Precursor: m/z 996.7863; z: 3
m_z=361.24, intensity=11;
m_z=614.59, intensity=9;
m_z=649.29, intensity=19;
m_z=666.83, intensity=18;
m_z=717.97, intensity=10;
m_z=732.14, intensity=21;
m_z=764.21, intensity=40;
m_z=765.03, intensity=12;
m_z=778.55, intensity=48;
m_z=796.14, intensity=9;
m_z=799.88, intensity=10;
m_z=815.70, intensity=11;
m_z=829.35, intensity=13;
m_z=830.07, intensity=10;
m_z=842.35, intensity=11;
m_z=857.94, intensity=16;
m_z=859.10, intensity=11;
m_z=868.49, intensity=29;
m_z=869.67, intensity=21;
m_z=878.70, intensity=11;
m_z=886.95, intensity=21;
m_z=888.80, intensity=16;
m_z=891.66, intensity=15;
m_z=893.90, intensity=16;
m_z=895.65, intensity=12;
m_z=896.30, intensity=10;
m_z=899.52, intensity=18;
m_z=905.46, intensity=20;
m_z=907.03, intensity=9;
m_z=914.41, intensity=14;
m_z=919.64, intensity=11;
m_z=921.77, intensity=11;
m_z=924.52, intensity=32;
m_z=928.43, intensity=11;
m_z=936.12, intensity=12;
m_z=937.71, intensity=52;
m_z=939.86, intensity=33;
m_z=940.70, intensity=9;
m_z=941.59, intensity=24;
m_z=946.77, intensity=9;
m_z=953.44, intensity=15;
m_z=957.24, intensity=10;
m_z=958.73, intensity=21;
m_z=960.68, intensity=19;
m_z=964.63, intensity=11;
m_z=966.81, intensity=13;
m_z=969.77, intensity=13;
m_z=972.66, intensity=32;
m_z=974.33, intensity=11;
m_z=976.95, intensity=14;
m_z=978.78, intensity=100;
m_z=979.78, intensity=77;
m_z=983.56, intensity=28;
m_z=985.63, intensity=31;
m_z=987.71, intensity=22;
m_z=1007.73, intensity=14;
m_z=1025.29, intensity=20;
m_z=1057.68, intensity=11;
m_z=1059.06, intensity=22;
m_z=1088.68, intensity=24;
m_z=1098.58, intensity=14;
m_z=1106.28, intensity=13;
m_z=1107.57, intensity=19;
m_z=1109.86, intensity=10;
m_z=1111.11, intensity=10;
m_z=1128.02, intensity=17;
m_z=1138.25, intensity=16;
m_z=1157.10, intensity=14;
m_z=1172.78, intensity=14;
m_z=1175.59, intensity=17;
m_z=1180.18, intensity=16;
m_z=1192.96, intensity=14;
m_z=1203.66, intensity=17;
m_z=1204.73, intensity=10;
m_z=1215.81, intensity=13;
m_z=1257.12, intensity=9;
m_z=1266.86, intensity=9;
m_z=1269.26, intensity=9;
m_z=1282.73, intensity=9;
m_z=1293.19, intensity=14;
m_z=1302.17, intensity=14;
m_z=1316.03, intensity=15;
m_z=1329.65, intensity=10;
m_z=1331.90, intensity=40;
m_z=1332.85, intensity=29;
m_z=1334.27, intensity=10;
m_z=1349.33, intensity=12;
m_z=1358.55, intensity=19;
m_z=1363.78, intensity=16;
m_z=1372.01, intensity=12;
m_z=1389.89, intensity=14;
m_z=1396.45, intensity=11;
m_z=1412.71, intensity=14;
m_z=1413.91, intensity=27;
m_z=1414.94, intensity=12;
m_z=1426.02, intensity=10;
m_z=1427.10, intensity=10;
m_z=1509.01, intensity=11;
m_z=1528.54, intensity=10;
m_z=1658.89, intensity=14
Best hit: SWIAEDALVEDALLMGADFYETDEER (90%)
PTMs: none | Theoretical neutral mass: 2987.3382 Da | Backbone bonds with an ion: 9 of 25 | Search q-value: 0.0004 | Protein: Glucose-1-phosphate adenylyltransferase (SELMODRAFT_115472, D8SER8) | Protein positions: 361-386 | Organism: Selaginella moellendorffii | Neutral mass: 2987.337 Da | Stretches of unproven order: S1-W2, I3-V9, E10-L13, G16-A17, E21-R26
Fragment annotation: {"y6": 778.55, "y7": 941.59, "y8": 1088.68, "y9": 1203.66, "y11": 1331.90, "y12^2": 732.14, "y24^2": 1358.55, "b9": 985.63, "b13": 1413.91, "b14^2": 764.21, "b17^2": 893.90, "b20^2": 1106.28, "y7-NH3": 924.52, "y9 isotope": 1204.73, "y11 isotope": 1332.85, "b13 isotope": 1414.94}

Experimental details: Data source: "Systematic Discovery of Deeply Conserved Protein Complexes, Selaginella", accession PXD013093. Species of origin: Selaginella moellendorffii. Cleavage enzyme: trypsin. Tandem mass spectra were obtained on Orbitrap Fusion Lumos. MS2 resolution: low (0.5 m/z tolerance).